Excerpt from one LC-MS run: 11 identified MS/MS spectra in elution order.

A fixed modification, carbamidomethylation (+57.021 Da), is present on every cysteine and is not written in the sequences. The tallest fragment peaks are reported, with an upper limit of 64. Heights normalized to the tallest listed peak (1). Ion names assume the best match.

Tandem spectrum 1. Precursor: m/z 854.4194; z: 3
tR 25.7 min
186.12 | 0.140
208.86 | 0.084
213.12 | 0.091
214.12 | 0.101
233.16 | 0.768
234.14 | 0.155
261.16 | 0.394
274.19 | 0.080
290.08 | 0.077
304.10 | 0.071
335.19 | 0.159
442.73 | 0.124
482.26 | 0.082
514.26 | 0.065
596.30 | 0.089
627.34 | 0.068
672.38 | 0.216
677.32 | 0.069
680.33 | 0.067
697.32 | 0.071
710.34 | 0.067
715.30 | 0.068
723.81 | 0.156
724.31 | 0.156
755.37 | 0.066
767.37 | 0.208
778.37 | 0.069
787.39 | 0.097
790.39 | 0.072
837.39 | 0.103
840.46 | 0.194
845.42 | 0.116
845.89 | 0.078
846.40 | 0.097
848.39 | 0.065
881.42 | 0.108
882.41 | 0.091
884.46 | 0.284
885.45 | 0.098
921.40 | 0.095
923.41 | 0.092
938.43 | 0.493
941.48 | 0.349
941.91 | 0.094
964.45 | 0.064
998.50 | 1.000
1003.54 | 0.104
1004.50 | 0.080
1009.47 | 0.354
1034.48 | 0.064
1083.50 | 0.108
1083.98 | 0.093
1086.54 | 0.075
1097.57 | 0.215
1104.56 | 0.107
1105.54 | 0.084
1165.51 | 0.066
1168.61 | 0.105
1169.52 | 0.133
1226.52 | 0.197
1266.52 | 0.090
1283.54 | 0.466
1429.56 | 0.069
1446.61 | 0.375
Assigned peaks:
998.50	y10
941.48	y9
884.46	y8
672.38	y6
1097.57	y11
840.46	b9
186.12	a2
442.73	y8^2+
1104.56	b11
1168.61	y12
214.12	b2
274.19	y2
697.32	b13^2+
627.34	b6
Peptide: NVLKGDGGVYTCEAVGGPDGNQVVR
P(correct): 99%
Precursor error: +0.9 ppm | Bond coverage: 11 of 24 | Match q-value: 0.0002 | Neutral mass: 2560.236 Da

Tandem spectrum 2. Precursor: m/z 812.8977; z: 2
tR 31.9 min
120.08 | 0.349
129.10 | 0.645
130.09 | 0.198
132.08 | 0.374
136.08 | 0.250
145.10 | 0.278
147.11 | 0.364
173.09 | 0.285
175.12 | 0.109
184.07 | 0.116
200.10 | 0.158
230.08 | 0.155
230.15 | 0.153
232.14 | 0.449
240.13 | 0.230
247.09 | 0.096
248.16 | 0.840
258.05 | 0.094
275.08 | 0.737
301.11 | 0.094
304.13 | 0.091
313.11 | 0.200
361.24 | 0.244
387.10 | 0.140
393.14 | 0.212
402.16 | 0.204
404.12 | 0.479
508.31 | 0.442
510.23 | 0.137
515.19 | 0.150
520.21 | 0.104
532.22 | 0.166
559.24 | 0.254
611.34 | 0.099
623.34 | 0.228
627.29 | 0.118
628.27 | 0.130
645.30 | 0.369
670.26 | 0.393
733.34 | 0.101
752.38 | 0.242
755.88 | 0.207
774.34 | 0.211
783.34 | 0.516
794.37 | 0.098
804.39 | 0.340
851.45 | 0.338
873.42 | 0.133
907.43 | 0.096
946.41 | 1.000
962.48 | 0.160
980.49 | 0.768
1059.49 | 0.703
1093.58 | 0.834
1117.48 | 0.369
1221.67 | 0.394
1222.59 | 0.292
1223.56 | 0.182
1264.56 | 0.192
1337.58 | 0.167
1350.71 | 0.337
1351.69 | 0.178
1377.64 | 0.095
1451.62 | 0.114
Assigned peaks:
248.16	y2
1093.58	y9
980.49	y8
275.08	b2
129.10	y1-18
404.12	b3
508.31	y4
1221.67	y10
645.30	b5
1117.48	b9
147.11	y1
120.08	imm(F)
804.39	p-17^2+
851.45	y7
1350.71	y11
559.24	b9^2+
361.24	y3
752.38	y6
623.34	y5
774.34	b6
755.88	y12^2+
130.09	y1-17
1264.56	b10
532.22	b4
962.48	y8-18
230.15	y2-18
515.19	b4-17
387.10	b3-17
873.42	b7
628.27	b5-17
627.29	b5-18
611.34	y10^2+
247.09	a2
1377.64	b11
258.05	b2-17
Peptide: NCEKIEVEDFLTK
P(correct): 99%
Precursor error: -0.4 ppm | Bond coverage: 12 of 12 | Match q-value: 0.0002 | Neutral mass: 1623.781 Da

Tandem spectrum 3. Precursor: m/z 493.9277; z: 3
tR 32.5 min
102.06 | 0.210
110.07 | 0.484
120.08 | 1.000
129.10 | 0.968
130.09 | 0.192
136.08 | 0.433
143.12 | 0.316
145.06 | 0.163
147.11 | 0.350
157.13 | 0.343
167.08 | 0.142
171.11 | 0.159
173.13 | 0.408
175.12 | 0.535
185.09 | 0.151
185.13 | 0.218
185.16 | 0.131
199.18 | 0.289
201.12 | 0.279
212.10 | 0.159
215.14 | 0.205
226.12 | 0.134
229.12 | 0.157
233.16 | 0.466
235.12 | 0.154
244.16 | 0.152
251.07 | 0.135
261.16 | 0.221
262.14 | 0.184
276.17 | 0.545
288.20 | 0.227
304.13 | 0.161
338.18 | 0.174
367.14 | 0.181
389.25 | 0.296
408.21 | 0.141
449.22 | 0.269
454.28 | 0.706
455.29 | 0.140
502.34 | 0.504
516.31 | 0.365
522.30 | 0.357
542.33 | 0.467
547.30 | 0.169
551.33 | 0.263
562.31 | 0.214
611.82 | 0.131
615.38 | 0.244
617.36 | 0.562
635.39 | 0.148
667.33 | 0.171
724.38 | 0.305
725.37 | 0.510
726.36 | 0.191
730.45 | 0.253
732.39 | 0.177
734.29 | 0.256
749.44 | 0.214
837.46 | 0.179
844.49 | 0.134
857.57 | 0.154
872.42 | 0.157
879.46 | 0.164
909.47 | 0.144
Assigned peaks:
129.10	y1-18
136.08	imm(Y)
147.11	y1
102.06	imm(E)
130.09	y1-17
262.14	y2
667.33	y5
547.30	y9^2+
145.06	b2
909.47	y7
408.21	y10^3+
611.82	y10^2+
Peptide: SGLEALNKYLEDK
P(correct): 90%
Precursor error: -0.3 ppm | Bond coverage: 7 of 12 | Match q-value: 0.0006 | Neutral mass: 1478.761 Da
Further peaks fit a co-eluting peptide: LAISDVFDTSGKPK, charge 3, m/z 493.27; its peaks: b2 185.13, y2 244.16, y5 516.31, y6 617.36, y7 732.39, y8 879.46

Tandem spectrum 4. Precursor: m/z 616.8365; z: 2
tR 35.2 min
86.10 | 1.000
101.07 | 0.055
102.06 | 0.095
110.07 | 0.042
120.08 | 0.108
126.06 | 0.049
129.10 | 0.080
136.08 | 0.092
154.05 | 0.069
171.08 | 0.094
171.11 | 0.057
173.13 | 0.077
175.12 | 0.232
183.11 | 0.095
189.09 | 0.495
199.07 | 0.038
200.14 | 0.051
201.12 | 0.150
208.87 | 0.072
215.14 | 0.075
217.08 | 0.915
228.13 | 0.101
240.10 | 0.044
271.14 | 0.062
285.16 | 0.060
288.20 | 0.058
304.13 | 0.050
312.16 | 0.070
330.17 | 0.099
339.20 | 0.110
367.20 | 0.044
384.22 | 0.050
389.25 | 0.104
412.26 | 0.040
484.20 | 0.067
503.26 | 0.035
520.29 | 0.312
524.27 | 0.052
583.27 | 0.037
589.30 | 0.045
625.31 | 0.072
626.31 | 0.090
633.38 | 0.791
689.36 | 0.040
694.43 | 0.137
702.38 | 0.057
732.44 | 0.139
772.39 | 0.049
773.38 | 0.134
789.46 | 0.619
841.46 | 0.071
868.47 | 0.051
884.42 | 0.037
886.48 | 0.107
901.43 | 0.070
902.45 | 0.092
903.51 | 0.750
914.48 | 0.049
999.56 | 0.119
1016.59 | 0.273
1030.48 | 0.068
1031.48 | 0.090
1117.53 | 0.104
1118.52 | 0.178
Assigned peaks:
86.10	imm(L/I)
217.08	b2
633.38	y5
903.51	y8
789.46	y7
189.09	a2
520.29	y4
1016.59	y9
175.12	y1
732.44	y6
999.56	y9-17
886.48	y8-17
389.25	y3
228.13	internal-LN
330.17	b3
102.06	imm(E)
215.14	internal-TL
312.16	b3-18
484.20	b5-17
271.14	internal-NGV
285.16	internal-LNG
288.20	y2
200.14	internal-LN-28
384.22	internal-LNGV
199.07	b2-18
583.27	b6-17
503.26	y4-17
Peptide: SELNGVIMTLR
P(correct): 99%
Precursor error: -0.8 ppm | Bond coverage: 9 of 10 | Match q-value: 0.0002 | Neutral mass: 1231.658 Da

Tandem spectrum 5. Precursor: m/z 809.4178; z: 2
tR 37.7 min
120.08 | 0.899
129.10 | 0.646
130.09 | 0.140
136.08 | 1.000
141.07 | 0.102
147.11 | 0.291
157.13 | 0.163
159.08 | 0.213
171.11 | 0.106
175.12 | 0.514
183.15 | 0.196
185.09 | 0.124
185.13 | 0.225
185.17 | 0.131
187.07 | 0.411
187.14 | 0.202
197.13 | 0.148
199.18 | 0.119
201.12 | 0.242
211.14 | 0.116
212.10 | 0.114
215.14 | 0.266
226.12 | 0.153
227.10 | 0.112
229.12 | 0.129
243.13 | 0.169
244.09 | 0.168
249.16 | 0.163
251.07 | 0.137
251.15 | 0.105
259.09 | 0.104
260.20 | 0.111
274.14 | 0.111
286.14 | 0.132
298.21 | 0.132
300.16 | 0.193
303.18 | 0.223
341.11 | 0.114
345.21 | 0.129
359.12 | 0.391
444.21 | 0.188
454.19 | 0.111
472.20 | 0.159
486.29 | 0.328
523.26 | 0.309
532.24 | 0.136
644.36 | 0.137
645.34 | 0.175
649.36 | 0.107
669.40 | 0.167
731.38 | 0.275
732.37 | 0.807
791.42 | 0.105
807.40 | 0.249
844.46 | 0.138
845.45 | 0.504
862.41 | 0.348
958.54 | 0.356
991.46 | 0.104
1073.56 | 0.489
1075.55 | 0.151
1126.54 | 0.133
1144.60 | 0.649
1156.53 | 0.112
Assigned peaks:
136.08	imm(Y)
129.10	y1-18
486.29	y4
147.11	y1
215.14	a2
243.13	b2
130.09	y1-17
260.20	y2
649.36	y5
Peptide: ELEELQNLYPEIK
P(correct): 90%
Precursor error: -5.4 ppm | Bond coverage: 5 of 12 | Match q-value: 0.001 | Neutral mass: 1616.821 Da

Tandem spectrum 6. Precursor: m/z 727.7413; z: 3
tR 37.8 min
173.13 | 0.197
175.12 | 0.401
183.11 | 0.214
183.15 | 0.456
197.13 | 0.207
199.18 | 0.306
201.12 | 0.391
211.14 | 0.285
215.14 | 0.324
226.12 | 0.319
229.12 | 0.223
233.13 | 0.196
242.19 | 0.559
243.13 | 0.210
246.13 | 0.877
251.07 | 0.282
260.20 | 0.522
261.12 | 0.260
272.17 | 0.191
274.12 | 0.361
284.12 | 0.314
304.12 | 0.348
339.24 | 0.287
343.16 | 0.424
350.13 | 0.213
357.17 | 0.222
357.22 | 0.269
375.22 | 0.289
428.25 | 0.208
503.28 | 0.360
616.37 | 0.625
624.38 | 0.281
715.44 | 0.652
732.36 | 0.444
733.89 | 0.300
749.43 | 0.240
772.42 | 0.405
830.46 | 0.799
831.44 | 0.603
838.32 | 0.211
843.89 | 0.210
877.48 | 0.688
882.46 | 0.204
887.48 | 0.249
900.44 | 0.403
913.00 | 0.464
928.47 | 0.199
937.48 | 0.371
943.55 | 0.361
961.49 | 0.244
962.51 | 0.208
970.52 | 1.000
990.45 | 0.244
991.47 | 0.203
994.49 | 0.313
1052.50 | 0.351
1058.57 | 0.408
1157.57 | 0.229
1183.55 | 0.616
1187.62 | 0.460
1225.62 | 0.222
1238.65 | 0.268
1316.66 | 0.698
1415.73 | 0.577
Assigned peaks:
970.52	y17^2+
830.46	y7
1316.66	y11
877.48	y15^2+
715.44	y6
616.37	y5
1415.73	y12
242.19	b2
260.20	y2
913.00	y16^2+
1187.62	y10
183.15	internal-PI-28
1058.57	y9
772.42	y13^2+
201.12	internal-VE-28
943.55	y8
503.28	y4
284.12	internal-DAP
733.89	b13^2+
375.22	y3
339.24	internal-PIK
211.14	internal-PI
229.12	internal-VE
428.25	b4
Peptide: LKDAPIKVEEDLDVLQDLK
P(correct): 99%
Precursor error: +3.7 ppm | Bond coverage: 15 of 18 | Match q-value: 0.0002 | Neutral mass: 2180.202 Da

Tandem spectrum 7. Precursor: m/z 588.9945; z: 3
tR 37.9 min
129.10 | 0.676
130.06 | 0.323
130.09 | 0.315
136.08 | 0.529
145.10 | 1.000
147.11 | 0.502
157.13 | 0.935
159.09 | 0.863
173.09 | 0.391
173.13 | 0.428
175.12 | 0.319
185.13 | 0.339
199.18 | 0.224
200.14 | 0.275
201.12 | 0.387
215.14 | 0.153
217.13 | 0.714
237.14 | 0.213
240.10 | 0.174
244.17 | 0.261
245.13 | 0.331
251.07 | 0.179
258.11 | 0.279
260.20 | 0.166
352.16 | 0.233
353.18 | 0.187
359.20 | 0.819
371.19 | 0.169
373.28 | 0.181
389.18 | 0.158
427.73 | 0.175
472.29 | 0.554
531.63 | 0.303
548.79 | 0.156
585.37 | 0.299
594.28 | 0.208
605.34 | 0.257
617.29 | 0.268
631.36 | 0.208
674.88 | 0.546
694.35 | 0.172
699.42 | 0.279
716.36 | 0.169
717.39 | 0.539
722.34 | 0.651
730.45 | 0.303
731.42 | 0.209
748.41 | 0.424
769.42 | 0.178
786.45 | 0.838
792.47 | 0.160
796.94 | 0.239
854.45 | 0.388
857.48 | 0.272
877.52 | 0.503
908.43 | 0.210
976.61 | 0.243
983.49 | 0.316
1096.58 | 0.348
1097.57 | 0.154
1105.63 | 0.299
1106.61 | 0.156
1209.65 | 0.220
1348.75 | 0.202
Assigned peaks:
145.10	a2
129.10	y1-18
674.88	y12^2+
877.52	y7
147.11	y1
748.41	y13^2+
173.09	b2
130.09	y1-17
730.45	y6
531.63	y14^3+
1105.63	y9
617.29	internal-PFSGVE
796.94	y14^2+
631.36	y11^2+
1348.75	y12
373.28	y3
260.20	y2
389.18	internal-PFSG
Peptide: TAPFSGVEVFNKDLLK
P(correct): 90%
Precursor error: +9.0 ppm | Bond coverage: 10 of 15 | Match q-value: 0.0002 | Neutral mass: 1763.962 Da
Further peaks fit a co-eluting peptide: AIEQIILEHSDILNR, charge 3, m/z 588.66; its peaks: y1 175.12, b2 185.13, y6 717.39, y7 854.45, y8 983.49, y9 1096.58, y10 1209.65

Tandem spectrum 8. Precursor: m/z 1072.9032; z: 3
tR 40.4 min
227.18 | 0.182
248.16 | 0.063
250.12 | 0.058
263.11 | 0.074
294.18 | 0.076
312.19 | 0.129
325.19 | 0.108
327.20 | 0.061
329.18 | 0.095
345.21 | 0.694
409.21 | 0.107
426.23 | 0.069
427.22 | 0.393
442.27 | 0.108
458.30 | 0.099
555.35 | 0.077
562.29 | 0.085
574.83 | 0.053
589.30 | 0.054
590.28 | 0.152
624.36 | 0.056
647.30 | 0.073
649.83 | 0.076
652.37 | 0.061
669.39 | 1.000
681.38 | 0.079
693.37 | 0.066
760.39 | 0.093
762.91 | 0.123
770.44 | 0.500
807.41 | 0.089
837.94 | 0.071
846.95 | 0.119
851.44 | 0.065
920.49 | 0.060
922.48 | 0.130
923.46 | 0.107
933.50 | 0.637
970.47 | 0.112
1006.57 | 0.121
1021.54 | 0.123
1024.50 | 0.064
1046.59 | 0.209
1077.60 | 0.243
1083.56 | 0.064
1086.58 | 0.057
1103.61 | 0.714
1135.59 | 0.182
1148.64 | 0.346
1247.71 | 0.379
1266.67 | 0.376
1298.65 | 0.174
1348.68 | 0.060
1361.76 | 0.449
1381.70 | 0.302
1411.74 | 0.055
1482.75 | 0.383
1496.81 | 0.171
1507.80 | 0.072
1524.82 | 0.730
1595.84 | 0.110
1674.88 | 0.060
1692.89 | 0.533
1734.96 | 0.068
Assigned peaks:
669.39	y6
1524.82	b14
1103.61	y10
345.21	y3
933.50	y8
1692.89	y15
770.44	y7
1361.76	b13
427.22	internal-PLTD
1482.75	y13
1247.71	b12
1266.67	y11
1148.64	b11
1381.70	y12
1077.60	b10
1046.59	y9
227.18	b2
590.28	internal-PLTDY
312.19	internal-PLT
762.91	b14^2+
1006.57	b9
846.95	y15^2+
1595.84	y14
325.19	internal-PNL
442.27	b4
458.30	y4
329.18	internal-ISQ
681.38	b13^2+
555.35	b5
294.18	internal-PLT-18
647.30	internal-PLTDYG
1507.80	b14-17
837.94	y15-18^2+
426.23	internal-TPNL
1734.96	b16
248.16	y2
652.37	y6-17
327.20	y3-18
1674.88	y15-18
1086.58	y10-17
624.36	b12^2+
574.83	b11^2+
Peptide: IISQLSVQHAAVNYPLTDYGLYTPNLPTK
P(correct): 99%
Precursor error: +0.3 ppm | Bond coverage: 21 of 28 | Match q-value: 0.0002 | Neutral mass: 3215.688 Da

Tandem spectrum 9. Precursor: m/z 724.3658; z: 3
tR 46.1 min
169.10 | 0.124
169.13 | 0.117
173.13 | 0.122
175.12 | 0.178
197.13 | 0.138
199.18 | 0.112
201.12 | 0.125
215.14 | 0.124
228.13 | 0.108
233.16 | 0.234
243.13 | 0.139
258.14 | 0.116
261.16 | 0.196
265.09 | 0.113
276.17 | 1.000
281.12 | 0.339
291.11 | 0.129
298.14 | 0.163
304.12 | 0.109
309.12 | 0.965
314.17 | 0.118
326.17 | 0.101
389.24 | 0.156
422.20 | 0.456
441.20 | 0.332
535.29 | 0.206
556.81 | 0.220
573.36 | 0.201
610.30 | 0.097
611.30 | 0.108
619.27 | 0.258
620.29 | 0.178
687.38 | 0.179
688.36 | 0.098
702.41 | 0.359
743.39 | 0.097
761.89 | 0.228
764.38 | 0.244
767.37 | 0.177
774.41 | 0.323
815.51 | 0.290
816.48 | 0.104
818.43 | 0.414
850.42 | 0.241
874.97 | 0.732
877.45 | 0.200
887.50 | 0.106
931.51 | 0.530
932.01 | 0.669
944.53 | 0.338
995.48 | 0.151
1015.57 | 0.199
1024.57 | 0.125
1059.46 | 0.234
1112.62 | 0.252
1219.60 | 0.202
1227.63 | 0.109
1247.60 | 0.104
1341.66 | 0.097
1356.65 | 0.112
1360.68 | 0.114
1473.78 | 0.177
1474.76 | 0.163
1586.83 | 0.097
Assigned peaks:
702.41	y6
944.53	y8
619.27	b5
1112.62	y10
1059.46	b9
233.16	a2
556.81	y10^2+
573.36	y5
1015.57	y9
261.16	b2
389.24	y3
258.14	y2-18
Peptide: LFENDPVEDPAEIEALIEK
P(correct): 99%
Precursor error: +3.4 ppm | Bond coverage: 8 of 18 | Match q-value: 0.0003 | Neutral mass: 2170.076 Da

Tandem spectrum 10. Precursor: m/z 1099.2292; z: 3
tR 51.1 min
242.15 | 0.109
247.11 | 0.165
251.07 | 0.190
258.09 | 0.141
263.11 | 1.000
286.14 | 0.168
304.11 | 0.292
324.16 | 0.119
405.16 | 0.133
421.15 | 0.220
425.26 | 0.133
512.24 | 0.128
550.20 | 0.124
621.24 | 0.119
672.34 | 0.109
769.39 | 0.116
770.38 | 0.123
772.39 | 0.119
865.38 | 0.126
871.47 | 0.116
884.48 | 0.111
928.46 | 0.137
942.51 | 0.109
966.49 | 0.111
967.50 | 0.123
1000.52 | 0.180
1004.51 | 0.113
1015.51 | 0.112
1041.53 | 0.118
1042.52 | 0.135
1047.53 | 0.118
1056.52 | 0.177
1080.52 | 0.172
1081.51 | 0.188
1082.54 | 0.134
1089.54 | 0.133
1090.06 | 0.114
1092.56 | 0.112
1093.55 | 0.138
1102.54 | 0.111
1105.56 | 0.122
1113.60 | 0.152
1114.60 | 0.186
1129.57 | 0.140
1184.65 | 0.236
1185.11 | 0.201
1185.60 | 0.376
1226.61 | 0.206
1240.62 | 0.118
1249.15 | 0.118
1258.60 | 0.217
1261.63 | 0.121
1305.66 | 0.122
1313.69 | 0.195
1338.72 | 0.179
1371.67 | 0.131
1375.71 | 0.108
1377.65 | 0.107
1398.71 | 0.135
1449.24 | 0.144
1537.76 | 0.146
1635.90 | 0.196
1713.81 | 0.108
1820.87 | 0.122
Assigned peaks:
1185.60	y20^2+ isotope
1184.65	y10
1185.11	y20^2+
1313.69	y11
1114.60	y9 isotope
1000.52	y8
1056.52	b19^2+
286.14	b3
1113.60	y9
1537.76	y13
1449.24	y25^2+
1093.55	p-17^3+
1398.71	y24^2+
425.26	y3
1305.66	y22^2+
1249.15	y21^2+
1047.53	b19-18^2+
1240.62	y21-17^2+
871.47	y7
769.39	y13^2+
Peptide: GVEITGEIKPEYSEILSHEALEFLADLHR
P(correct): 90%
Precursor error: -3.5 ppm | Bond coverage: 13 of 28 | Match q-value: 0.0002 | Neutral mass: 3294.666 Da

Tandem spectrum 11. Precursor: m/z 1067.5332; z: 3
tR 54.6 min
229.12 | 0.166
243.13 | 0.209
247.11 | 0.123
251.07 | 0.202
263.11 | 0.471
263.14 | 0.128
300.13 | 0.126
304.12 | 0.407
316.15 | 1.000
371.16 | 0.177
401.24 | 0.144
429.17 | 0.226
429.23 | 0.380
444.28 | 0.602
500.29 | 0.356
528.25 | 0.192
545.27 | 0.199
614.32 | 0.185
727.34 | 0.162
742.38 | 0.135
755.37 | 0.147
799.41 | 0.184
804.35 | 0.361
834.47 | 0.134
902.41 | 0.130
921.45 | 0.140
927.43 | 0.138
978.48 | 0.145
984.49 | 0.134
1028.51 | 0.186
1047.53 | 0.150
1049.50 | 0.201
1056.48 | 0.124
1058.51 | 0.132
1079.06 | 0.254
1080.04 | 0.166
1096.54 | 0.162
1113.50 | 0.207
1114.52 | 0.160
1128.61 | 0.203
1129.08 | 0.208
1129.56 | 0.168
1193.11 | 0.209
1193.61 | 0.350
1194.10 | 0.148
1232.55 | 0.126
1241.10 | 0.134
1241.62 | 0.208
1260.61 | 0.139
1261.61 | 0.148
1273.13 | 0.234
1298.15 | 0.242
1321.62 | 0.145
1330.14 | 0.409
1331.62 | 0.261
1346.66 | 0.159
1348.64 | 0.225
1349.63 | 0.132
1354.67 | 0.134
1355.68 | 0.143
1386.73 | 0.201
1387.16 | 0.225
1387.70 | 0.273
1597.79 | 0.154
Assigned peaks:
316.15	b3
444.28	y4
1330.14	y22^2+
429.23	b4
1193.61	y20^2+ isotope
1079.06	y18^2+
1298.15	y22-64^2+
1273.13	y21^2+
1193.11	y20^2+
1028.51	y17^2+
799.41	y13^2+
1321.62	y22-17^2+
401.24	a4
921.45	y15^2+
927.43	b8-18
Peptide: SLDLLNCEVTTIEDYRAEIFNM[Oxidation]IPSLK
P(correct): 90%
Precursor error: -0.1 ppm | Bond coverage: 10 of 26 | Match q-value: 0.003 | Neutral mass: 3199.578 Da

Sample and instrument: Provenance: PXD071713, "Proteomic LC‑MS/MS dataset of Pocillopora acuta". Sample organism: Pocillopora acuta. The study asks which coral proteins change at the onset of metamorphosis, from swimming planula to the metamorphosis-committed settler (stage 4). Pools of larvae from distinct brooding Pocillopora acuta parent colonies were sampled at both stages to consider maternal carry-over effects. The sample: material: whole larvae (pool of 10); time: planula larva. The protease here was trypsin. Precursors were fragmented using HCD; instrument: Q Exactive HF.